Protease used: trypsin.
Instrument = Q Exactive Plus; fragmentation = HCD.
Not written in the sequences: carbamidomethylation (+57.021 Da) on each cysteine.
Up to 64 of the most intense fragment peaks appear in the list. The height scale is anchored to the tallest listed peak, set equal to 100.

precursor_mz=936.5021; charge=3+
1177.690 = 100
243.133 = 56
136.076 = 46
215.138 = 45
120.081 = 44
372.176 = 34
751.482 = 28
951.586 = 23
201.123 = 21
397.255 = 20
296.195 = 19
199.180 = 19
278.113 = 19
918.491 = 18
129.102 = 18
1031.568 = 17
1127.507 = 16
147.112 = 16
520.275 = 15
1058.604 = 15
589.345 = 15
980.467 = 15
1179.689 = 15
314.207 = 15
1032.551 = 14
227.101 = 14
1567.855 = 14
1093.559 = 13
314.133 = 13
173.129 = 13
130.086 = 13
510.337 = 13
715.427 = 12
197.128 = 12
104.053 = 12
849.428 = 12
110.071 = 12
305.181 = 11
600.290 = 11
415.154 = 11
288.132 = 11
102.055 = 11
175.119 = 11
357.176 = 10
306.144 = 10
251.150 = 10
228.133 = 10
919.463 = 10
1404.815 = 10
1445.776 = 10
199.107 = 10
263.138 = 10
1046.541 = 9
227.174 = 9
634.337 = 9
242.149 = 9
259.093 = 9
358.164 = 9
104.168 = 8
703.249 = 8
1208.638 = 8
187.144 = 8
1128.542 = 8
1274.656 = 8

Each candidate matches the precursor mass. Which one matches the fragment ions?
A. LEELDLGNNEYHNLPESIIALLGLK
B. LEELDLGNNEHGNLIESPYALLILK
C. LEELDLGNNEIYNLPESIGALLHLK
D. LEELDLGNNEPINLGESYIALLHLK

Choose C, LEELDLGNNEIYNLPESIGALLHLK. Counting the matched b and y ions gives 6 for A, 7 for B, 13 for C and 8 for D.

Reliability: 99%
Assigned peaks: Imm-E at 102.055 | Imm-H at 110.071 | y1-H2O at 129.102 | y1-NH3 at 130.086 | Imm-Y at 136.076 | y1 at 147.112 | int. SI-CO at 173.129 | int. PE-CO at 199.107 | int. LL-CO at 199.180 | int. SI at 201.123 | a2 at 215.138 | int. PE at 227.101 | int. LL at 227.174 | int. NL at 228.133 | int. IGA at 242.149 | b2 at 243.133 | int. LH at 251.150 | int. EE at 259.093 | int. YN at 278.113 | int. PES at 314.133 | int. NEI at 357.176 | b3 at 372.176 | y3 at 397.255 | int. GNNE at 415.154 | y4 at 510.337 | y11 2+ at 589.345 | b5 at 600.290 | y7 at 751.482 | y9 at 951.586 | b9-H2O at 980.467 | b10 at 1127.507 | y11 at 1177.690 | b23 2+ at 1274.656 | y13 at 1404.815